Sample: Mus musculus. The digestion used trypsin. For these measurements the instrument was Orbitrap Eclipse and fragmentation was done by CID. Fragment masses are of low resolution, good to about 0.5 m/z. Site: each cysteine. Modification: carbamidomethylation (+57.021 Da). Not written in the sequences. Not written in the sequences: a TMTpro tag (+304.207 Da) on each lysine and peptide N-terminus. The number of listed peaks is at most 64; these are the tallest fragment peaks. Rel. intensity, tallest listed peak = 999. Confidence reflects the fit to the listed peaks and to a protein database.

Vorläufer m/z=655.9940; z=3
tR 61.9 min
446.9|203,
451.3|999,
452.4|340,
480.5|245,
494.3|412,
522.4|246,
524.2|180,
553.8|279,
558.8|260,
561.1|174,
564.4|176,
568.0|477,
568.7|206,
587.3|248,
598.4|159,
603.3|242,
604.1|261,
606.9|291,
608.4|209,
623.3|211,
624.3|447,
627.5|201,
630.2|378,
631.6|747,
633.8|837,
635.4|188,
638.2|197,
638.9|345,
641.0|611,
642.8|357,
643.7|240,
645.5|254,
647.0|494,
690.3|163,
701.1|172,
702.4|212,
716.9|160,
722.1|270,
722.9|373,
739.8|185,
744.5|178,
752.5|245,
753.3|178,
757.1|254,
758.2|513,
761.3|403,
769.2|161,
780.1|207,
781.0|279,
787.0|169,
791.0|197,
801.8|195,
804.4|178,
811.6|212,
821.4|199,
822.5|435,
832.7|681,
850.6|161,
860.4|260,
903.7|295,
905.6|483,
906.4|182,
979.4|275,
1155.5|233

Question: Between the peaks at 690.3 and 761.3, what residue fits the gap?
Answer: Spacing 71.0 -> alanine (A), residue mass 71.0.

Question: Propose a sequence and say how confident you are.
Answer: MVEEGHFAAEDIASR
Match probability: 0.99

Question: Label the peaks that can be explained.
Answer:
y5: 561.1
y6: 690.3
y7: 761.3
y9: 979.4
y11++: 587.3
b6++: 494.3
b7++: 568.0
b8++: 603.3
b9++: 638.9
y10++ or b7-H2O++: 558.8

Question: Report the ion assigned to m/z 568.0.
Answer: That peak, m/z 568.0, is b7++: the first 7 residues (MVEEGHF), charge 2+.

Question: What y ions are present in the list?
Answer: y5, y6, y7, y9 and y11.

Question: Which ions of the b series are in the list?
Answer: b6, b7, b8 and b9.